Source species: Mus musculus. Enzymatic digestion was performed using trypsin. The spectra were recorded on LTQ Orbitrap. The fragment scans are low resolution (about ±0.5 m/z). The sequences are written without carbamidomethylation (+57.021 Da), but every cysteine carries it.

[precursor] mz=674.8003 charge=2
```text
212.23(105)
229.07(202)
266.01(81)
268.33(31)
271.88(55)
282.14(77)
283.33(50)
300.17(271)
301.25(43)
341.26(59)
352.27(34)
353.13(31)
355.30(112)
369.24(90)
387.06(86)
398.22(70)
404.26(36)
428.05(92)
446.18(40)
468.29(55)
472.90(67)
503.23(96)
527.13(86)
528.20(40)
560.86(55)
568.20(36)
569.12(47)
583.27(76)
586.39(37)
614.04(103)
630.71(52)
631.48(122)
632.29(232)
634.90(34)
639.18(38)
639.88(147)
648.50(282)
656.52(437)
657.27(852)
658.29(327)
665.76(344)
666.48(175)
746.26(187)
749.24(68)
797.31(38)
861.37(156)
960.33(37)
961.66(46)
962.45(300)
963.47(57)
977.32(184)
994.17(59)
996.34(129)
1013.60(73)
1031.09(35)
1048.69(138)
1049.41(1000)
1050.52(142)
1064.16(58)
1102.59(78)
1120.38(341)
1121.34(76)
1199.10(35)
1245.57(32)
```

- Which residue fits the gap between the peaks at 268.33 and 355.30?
  The separation is 86.97, consistent with serine (S) at residue mass 87.03.

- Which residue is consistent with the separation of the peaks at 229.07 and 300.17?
  For a gap of 71.10, the match is alanine (A), with residue mass 71.04.

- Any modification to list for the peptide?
  Yes, record a heavy SILAC label on K12.

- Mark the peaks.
  268.33 y2, 355.30 y3, 468.29 y4, 583.27 y5, 746.26 y6, 861.37 y7, 962.45 y8, 1049.41 y9, 1120.38 y10, 560.86 y10++, 229.07 b2, 300.17 b3, 387.06 b4, 1102.59 y10-H2O, 212.23 b2-NH3, 282.14 b3-H2O, 369.24 b4-H2O, 749.24 b7-NH3, 977.32 b9-NH3, 665.76 precursor-H2O++, 963.47 y8 isotope, 1050.52 y9 isotope, 1121.34 y10 isotope

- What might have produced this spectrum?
  NNASTDYDLSDK(+6)
Confidence: 99%